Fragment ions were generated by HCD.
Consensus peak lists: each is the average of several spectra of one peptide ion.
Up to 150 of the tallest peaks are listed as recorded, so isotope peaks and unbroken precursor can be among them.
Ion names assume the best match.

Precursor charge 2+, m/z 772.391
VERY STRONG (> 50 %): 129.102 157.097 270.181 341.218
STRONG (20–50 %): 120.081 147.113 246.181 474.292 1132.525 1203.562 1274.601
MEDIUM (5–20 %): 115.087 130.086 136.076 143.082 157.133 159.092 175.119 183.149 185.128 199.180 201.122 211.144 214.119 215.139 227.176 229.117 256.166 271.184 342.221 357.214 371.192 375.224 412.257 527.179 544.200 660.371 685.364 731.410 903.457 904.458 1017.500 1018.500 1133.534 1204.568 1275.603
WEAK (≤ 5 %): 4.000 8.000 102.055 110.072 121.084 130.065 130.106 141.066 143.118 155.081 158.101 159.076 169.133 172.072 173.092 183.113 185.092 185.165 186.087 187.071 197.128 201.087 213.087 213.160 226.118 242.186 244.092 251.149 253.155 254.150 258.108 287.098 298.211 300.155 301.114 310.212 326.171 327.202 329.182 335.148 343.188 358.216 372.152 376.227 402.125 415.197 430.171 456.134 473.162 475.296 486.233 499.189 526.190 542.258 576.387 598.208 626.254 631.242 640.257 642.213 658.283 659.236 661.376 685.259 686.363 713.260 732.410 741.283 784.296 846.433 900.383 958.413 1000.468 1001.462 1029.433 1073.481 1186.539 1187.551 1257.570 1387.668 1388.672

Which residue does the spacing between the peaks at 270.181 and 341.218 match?
Between the peaks lies a gap of 71.037, matching alanine (A), for which the residue mass is 71.037.

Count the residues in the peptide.
It has 14 residues.

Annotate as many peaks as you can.
y1 +K = 147.113, y2 +V = 246.181, y3 +E = 375.224, y4 +V = 474.292, y5 +W = 660.371, y6 +A = 731.410, y7 +D = 846.433, y8 +G = 903.457, y9 +N = 1017.500, y10 +D = 1132.525, y11 +A = 1203.562, y12 +A = 1274.601, b1 +[Carbamyl]-I = 157.097, b2 +I = 270.181, b3 +A = 341.218, b4 +A = 412.257, y1-NH3 = 130.086, y3-H2O = 357.214, y9-NH3 = 1000.468, y11-NH3 = 1186.539, y12-NH3 = 1257.570, a1 = 129.102, a2 = 242.186, internal-AA-CO = 115.087, internal-AA = 143.082, internal-IA-CO = 157.133, internal-AD-CO = 159.076, internal-NG = 172.072, internal-IA = 185.128, internal-AD = 187.071, internal-VE-CO = 201.122, internal-VE = 229.117, internal-GDA = 244.092, internal-IAA = 256.166, internal-AAD = 258.108, internal-DNG = 287.098, internal-ADN = 301.114, internal-IAAD = 371.192, internal-AADN = 372.152, internal-DNGD = 402.125, internal-WVE = 415.197, internal-GDAW = 430.171, internal-AWVE = 486.233, E immonium = 102.055, W immonium = 159.092, a1 M+1 = 130.106, b1 M+1 = 158.101, b2 M+1 = 271.184, b3 M+1 = 342.221, y3-H2O M+1 = 358.216, y3 M+1 = 376.227, y4 M+1 = 475.296, y5 M+1 = 661.376, y6 M+1 = 732.410, y8 M+1 = 904.458, y9-NH3 M+1 = 1001.462, y9 M+1 = 1018.500, y10 M+1 = 1133.534, y11-NH3 M+1 = 1187.551, y11 M+1 = 1204.568, y12 M+1 = 1275.603

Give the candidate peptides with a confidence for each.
{"[Carbamyl]-IIAADNGDAWVEVK": "99%"}

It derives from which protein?
Chaperone protein DnaK (dnaK, P0A6Y8), residues 93 to 106.

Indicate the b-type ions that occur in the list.
b1, b2, b3 and b4.

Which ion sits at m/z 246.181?
You are looking at y2 at m/z 246.181, which corresponds to the last 2 residues (VK), charge 1+.